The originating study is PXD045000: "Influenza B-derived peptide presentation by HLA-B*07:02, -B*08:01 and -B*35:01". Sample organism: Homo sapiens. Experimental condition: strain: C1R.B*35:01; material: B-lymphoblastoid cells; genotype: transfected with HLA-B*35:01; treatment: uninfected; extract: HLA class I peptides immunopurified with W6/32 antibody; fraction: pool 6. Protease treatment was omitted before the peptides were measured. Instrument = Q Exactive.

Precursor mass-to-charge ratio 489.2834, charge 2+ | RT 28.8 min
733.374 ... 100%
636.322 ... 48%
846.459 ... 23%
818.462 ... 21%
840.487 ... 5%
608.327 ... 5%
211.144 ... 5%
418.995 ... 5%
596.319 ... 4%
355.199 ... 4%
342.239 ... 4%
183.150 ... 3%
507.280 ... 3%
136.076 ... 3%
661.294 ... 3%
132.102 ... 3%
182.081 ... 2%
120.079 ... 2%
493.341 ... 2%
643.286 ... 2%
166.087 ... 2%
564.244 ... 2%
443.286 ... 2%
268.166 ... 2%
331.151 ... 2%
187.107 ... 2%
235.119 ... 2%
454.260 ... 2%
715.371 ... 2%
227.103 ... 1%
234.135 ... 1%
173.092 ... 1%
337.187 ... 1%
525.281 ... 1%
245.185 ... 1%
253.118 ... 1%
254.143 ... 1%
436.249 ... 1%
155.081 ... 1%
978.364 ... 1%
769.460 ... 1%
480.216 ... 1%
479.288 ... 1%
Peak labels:
| m/z | ion |
|---|---|
| 132.10 | y1 +L |
| 245.19 | y2 +L |
| 342.24 | y3 +P |
| 769.46 | y7 |
| 840.49 | y8 +A |
| 507.28 | b5 |
| 254.14 | b5^2+ |
| 636.32 | b6 +E |
| 733.37 | b7 +P |
| 846.46 | b8 +L |
| 715.37 | b7-18 |
| 608.33 | a6 |
| 818.46 | a8 |
| 183.15 | int. PL-28 |
| 211.14 | int. PL |
| 227.10 | int. EP |
Ranking: {"HARAAEPLL": "99%"}
PTMs: none
Elemental formula: C43H72N14O12
Calculated mass: 976.5454 Da
Intensity explained: 81%
Backbone bonds with an ion: 6 of 8
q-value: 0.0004
Measured neutral mass: 976.552 Da